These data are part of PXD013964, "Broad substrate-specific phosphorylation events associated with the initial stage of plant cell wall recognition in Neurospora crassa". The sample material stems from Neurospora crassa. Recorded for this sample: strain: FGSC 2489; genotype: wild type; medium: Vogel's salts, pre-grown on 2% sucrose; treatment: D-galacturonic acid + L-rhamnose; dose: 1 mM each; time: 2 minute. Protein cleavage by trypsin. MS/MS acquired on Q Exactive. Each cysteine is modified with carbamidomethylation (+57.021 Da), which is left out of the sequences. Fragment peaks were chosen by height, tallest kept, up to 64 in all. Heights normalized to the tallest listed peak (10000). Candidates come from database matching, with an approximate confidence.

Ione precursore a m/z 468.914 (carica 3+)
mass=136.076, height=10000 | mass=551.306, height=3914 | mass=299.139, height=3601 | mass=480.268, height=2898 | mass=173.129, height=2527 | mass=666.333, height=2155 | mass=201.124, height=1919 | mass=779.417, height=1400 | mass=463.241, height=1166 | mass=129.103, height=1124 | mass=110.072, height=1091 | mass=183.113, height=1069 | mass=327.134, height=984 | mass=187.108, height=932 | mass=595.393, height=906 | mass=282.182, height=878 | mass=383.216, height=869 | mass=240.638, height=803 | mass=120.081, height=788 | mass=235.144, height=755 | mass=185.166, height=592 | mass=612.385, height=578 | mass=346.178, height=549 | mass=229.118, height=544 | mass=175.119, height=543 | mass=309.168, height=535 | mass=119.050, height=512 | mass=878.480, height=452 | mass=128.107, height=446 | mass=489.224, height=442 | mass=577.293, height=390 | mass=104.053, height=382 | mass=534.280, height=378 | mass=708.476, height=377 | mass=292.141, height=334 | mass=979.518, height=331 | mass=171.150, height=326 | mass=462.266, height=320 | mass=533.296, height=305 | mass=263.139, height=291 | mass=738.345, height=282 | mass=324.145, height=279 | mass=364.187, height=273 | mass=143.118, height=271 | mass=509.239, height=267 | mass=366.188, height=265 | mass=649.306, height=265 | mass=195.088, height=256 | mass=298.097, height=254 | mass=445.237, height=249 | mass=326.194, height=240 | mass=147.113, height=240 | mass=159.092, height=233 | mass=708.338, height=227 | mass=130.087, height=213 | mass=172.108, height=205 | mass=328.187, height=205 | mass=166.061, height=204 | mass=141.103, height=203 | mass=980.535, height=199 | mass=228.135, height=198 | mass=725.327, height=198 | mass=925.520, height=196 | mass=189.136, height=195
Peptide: YYVTVIDAPGHR[Methyl]
Estimated confidence: probable, 90%
Mods: methylation on R12; Chemical formula: C65H97N17O18; Monoisotopic mass: 1403.7197 Da; Matched intensity: 75%; Cleavages seen: 9 of 11; Protein match: Elongation factor 1-alpha (tef-1, Q01372); Position in protein: 86-97; Species: Neurospora crassa; Observed mass: 1403.720 Da; Stretches of unproven order: V3-T4
What each peak is: 110.07 (Imm-H); 136.08 (Imm-Y); 172.11 (y1-NH3+); 173.13 (int. VT-CO); 183.11 (int. VT-H2O); 189.14 (y1+); 195.09 (int. GH); 201.12 (int. VT); 229.12 (int. ID); 235.14 (int. YV-CO); 240.64 (y4++); 263.14 (int. YV); 292.14 (int. PGH); 299.14 (a2+); 309.17 (y2-NH3+); 326.19 (y2+); 327.13 (b2+); 328.19 (int. VID); 346.18 (int. YVT-H2O); 364.19 (int. YVT); 366.19 (y3-NH3+); 383.22 (y3+); 463.24 (p-NH3+++); 480.27 (y4+); 509.24 (b4-H2O+); 534.28 (y5-NH3+); 551.31 (y5+); 649.31 (y6-NH3+); 666.33 (y6+); 779.42 (y7+); 878.48 (y8+)